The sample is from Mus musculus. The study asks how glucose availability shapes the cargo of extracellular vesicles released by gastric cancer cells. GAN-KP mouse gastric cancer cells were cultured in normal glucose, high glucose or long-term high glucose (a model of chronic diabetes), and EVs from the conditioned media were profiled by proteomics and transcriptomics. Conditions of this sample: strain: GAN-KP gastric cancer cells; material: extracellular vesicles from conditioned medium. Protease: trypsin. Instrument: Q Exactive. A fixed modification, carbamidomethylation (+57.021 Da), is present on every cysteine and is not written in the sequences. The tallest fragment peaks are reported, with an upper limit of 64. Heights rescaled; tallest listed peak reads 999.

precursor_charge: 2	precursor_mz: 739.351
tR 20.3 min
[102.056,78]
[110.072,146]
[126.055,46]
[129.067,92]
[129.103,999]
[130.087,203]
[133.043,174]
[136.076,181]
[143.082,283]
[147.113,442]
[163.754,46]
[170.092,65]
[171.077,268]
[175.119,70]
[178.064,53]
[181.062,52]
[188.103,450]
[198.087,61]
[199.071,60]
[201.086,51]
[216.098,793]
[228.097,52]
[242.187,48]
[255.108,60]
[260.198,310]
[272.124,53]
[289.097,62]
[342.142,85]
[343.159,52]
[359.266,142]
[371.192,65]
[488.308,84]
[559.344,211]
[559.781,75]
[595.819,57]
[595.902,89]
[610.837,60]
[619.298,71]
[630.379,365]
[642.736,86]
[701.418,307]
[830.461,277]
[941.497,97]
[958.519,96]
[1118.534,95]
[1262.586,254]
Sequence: NTGSCQEAAAEVLK, probability 99%
PTMs: only the fixed ones; Calculated mass: 1476.6879 Da; Matched intensity: 82%; Bond coverage: 11 of 13; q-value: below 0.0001; Source protein: Serine palmitoyltransferase 2 (Sptlc2, P97363); Organism: Mus musculus
Matched peaks: imm(E) (102.056) | y1-H2O (129.103) | y1-NH3 (130.087) | imm(C(cam)) (133.043) | internal AA (143.082) | y1 (147.113) | a2 (188.103) | b2-H2O (198.087) | b2-NH3 (199.071) | internal EA (201.086) | b2 (216.098) | y2-H2O (242.187) | b3-H2O (255.108) | y2 (260.198) | internal EAA (272.124) | internal CQ (289.097) | b4-H2O (342.142) | internal EAAA (343.159) | y3 (359.266) | internal AAEV (371.192) | y4 (488.308) | y5 (559.344) | y10++ (559.781) | y6 (630.379) | y7 (701.418) | y8 (830.461) | y9-NH3 (941.497) | y9 (958.519) | y10 (1118.534) | y12 (1262.586)